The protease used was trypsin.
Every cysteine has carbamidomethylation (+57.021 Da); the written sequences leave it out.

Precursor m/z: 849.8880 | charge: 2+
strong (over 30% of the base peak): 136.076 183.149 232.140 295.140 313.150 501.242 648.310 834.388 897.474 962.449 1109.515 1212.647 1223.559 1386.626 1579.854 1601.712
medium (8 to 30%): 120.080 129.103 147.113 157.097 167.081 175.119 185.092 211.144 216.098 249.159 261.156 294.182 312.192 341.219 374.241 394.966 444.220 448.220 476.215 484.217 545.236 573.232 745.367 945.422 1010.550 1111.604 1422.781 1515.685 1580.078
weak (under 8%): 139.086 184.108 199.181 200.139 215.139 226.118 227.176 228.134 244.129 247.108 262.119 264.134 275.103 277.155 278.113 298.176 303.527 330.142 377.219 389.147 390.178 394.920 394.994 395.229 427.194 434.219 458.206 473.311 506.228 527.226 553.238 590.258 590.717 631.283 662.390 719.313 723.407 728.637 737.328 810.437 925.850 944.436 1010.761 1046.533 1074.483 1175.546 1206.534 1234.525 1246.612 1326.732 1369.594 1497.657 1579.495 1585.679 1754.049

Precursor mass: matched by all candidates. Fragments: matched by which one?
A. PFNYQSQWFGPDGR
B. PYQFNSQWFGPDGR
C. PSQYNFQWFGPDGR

Selected: C, PSQYNFQWFGPDGR. For the b and y ions, the match counts are 9 for A, 9 for B and 16 for C.

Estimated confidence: 99%
Identified fragments: imm F at 120.080, imm Y at 136.076, a2 at 157.097, b2-18 at 167.081, y1 at 175.119, b2 at 185.092, int(SQ) at 216.098, y2 at 232.140, int(NF) at 262.119, int(YN) at 278.113, b3-18 at 295.140, b3 at 313.150, y3-17 at 330.142, int(NFQ) at 390.178, y4-17 at 427.194, y4 at 444.220, a4 at 448.220, b4-18 at 458.206, b4 at 476.215, y5-17 at 484.217, y5 at 501.242, int(QYNF) at 553.238, b5-17 at 573.232, b5 at 590.258, y6-17 at 631.283, y6 at 648.310, b6-18 at 719.313, b6 at 737.328, y7 at 834.388, y8-18 at 944.436, y8-17 at 945.422, y8 at 962.449, y9 at 1109.515, y10-17 at 1206.534, y10 at 1223.559, y11-17 at 1369.594, y11 at 1386.626, y12-17 at 1497.657, y13 at 1601.712